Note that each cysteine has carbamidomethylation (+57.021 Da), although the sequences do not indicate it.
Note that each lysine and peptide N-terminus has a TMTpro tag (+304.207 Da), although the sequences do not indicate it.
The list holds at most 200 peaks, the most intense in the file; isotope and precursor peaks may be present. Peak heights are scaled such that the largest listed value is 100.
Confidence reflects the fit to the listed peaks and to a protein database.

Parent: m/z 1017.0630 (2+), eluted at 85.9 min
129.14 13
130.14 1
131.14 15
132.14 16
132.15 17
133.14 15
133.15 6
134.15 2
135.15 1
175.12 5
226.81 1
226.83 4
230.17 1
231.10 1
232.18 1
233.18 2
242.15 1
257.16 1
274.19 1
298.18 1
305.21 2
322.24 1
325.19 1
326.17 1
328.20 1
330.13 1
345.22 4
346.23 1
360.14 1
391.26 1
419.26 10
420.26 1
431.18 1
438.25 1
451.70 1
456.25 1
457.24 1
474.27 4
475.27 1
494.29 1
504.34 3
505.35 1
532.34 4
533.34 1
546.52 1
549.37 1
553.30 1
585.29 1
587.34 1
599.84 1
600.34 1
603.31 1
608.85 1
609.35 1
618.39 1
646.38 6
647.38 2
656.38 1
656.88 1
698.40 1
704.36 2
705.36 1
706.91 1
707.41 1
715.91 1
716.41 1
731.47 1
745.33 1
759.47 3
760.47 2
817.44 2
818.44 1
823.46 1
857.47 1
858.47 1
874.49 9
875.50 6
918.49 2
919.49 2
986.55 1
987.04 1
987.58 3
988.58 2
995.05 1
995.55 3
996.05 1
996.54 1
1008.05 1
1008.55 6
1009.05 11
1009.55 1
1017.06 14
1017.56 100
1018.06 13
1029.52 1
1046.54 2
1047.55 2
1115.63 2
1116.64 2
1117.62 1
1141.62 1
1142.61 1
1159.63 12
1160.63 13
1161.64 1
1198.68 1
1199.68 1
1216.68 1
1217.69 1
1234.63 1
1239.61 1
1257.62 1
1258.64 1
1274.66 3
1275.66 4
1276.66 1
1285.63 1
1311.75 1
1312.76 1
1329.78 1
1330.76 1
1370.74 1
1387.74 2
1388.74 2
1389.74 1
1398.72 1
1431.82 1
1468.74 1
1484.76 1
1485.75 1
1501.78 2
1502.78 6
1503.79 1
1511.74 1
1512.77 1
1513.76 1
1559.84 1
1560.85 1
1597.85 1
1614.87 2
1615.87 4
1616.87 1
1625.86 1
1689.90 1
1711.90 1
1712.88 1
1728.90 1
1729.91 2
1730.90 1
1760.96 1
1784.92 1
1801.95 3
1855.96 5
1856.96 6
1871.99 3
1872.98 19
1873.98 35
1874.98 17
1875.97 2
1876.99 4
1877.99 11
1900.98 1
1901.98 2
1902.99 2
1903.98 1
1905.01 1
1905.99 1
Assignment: NLNLDLQTLTEEAVR (very strong)
Formula: C81[13C]7H150N22[15N]2O30
Theoretical neutral mass: 2032.1125 Da
Precursor error: -0.5 ppm
Intensity explained: 49%
Backbone bonds with an ion: 14 of 14
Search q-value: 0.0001
Measured neutral mass: 2032.111 Da
Residues the ladder does not order: none
Peak assignments:
175.12: y1
274.19: y2
345.22: y3
474.27: y4
603.31: y5
704.36: y6
817.44: y7
918.49: y8
1046.54: y9
1159.63: y10
1274.66: y11
1387.74: y12
1501.78: y13
1614.87: y14
419.26: b1
532.34: b2
646.38: b3
759.47: b4
874.49: b5
987.58: b6
1115.63: b7
1216.68: b8
1329.78: b9
257.16: y2-NH3
328.20: y3-NH3
456.25: y4-H2O
457.24: y4-NH3
585.29: y5-H2O
1029.52: y9-NH3
1141.62: y10-H2O
1257.62: y11-NH3
1484.76: y13-NH3
1597.85: y14-NH3
857.47: b5-NH3
1198.68: b8-H2O
1311.75: b9-H2O
391.26: a1
504.34: a2
618.39: a3
731.47: a4
1008.05: prec-H2O^2
1008.55: prec-NH3^2
1017.06: prec^2
330.13: internal-EEA
360.14: internal-TEE
431.18: internal-TEEA
305.21: cleaved tag
129.14: reporter
130.14: reporter
131.14: reporter
132.14: reporter
132.15: reporter
133.14: reporter
133.15: reporter
134.15: reporter
135.15: reporter
346.23: y3 iso1
420.26: b1 iso1
475.27: y4 iso1
505.35: a2 iso1
533.34: b2 iso1
647.38: b3 iso1
705.36: y6 iso1
760.47: b4 iso1
818.44: y7 iso1
858.47: b5-NH3 iso1
875.50: b5 iso1
919.49: y8 iso1
988.58: b6 iso1
1009.05: prec-NH3^2 iso1
1009.55: prec-NH3^2 iso2
1047.55: y9 iso1
1116.64: b7 iso1
1160.63: y10 iso1
1161.64: y10 iso2
1199.68: b8-H2O iso1
1217.69: b8 iso1
1258.64: y11-NH3 iso1
1275.66: y11 iso1
1276.66: y11 iso2
1312.76: b9-H2O iso1
1388.74: y12 iso1
1485.75: y13-NH3 iso1

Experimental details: Enzyme: trypsin. Recorded on Orbitrap Fusion Lumos.